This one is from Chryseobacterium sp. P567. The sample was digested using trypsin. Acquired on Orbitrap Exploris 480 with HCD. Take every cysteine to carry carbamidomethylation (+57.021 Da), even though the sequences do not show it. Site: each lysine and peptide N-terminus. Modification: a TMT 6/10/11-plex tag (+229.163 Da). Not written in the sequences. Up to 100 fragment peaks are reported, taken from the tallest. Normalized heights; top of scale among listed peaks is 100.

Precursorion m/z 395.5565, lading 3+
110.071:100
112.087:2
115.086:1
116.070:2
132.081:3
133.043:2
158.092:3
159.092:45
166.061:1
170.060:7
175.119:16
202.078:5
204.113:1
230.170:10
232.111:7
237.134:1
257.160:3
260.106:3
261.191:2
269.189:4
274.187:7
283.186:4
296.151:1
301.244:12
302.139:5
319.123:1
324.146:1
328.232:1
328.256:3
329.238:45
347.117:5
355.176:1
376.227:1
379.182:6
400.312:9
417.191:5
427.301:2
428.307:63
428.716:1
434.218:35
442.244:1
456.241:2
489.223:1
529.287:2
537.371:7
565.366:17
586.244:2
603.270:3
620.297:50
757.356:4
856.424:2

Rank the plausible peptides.
1) VVHWCVR (prob. 99%)

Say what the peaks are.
{"175.119": "y1", "274.187": "y2", "434.218": "y3", "620.297": "y4", "757.356": "y5", "379.182": "y5++", "856.424": "y6", "428.716": "y6++", "329.238": "b1", "428.307": "b2", "565.366": "b3", "283.186": "b3++", "376.227": "b4++", "456.241": "b5++", "158.092": "y1-NH3", "257.160": "y2-NH3", "417.191": "y3-NH3", "603.270": "y4-NH3", "302.139": "y4-NH3++", "301.244": "a1", "400.312": "a2", "537.371": "a3", "232.111": "CV-CO internal", "237.134": "VH internal", "260.106": "CV internal", "296.151": "HW-CO internal", "319.123": "WC-CO internal", "324.146": "HW internal", "347.117": "WC internal", "110.071": "H immonium", "112.087": "R-NH3 immonium", "133.043": "C(cam) immonium", "159.092": "W immonium", "230.170": "whole tag"}

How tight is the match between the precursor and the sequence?
The theoretical m/z is 395.5569, which gives an error of -0.9 ppm.

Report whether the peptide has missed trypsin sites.
There are none.

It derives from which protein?
Glycerol-3-phosphate dehydrogenase (EG352_19510, A0A1Z3W8C4, Chryseobacterium indologenes), residues 44 to 50 (other genes whose proteins hold it: 5).

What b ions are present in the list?
b1, b2, b3, b4 and b5.